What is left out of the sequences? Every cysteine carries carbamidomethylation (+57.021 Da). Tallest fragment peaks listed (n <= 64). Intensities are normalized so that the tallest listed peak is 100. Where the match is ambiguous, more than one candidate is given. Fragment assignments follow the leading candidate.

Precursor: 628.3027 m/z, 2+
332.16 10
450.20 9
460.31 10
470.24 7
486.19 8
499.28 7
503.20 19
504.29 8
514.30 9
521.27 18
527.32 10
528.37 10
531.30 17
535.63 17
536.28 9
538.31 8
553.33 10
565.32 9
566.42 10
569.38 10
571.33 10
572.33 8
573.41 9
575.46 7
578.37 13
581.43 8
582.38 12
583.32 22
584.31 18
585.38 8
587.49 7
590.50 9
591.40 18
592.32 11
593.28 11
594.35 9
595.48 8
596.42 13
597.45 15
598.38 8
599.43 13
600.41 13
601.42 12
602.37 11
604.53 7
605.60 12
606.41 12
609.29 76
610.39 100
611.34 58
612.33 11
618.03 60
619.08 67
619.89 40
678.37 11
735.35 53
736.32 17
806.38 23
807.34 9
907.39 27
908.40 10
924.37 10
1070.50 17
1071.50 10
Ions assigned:
* 332.16 = y3
* 460.31 = y4
* 531.30 = y5
* 678.37 = y6
* 735.35 = y7
* 806.38 = y8
* 1070.50 = y10
* 450.20 = b4
* 521.27 = b5
* 578.37 = b6
* 924.37 = b9
* 503.20 = b5-H2O
* 907.39 = y9 or b9-NH3
* 619.08 = precursor-H2O²⁺
* 504.29 = b5-H2O 13C
* 736.32 = y7 13C
* 807.34 = y8 13C
* 1071.50 = y10 13C
Best hit: GQYTAGFAQGQK
Confidence: confident
Monoisotopic mass: 1254.5993 Da
Backbone bonds with an ion: 7 of 11
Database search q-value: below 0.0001
Observed mass: 1254.591 Da
Order not shown by the fragments: G1-Q2, Y3-T4, G10-K12

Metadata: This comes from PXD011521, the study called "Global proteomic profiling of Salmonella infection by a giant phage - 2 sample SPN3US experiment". Proteins were proteolysed with trypsin. The mass spectrometer was LTQ Orbitrap Velos. MS2 resolution: low (0.5 m/z tolerance).